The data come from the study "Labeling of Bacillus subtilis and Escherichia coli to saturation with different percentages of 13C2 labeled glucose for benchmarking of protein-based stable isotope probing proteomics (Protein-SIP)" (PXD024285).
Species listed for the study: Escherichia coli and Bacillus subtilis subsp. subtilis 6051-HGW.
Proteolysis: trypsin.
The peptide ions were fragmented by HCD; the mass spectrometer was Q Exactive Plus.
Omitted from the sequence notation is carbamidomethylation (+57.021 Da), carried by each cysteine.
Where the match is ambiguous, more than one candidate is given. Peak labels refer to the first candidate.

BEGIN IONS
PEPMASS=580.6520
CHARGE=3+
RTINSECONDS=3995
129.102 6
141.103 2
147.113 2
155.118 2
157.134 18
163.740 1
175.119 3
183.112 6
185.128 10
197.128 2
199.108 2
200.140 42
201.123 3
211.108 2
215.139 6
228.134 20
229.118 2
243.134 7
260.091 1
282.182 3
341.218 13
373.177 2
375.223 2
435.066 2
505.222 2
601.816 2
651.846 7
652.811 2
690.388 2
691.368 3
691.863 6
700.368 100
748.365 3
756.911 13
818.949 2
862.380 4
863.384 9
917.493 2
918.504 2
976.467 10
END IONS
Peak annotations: {"y12++": 700.368, "a2": 200.140, "b2": 228.134, "b3": 341.218, "y13++": 756.911, "y11++": 651.846, "IE internal": 243.134, "IE-CO internal": 215.139, "TV-H2O internal": 183.112, "y1": 175.119, "y12-H2O++": 691.368, "TV internal": 201.123, "b12++": 690.388, "PT internal": 199.108, "b2-NH3": 211.108}
Candidate: NLIPTVIEQTNRGER
ID confidence: probable
Modifications: none | Formula: C73H126N24O25 | Theoretical neutral mass: 1738.9326 Da | Mass error: +0.9 ppm | Bonds covered: 5 of 14 | From protein: ATP-dependent Clp protease proteolytic subunit (clpP, P80244) | Neutral mass: 1738.934 Da | Order not shown by the fragments: N1-L2, T5-R12, G13-E14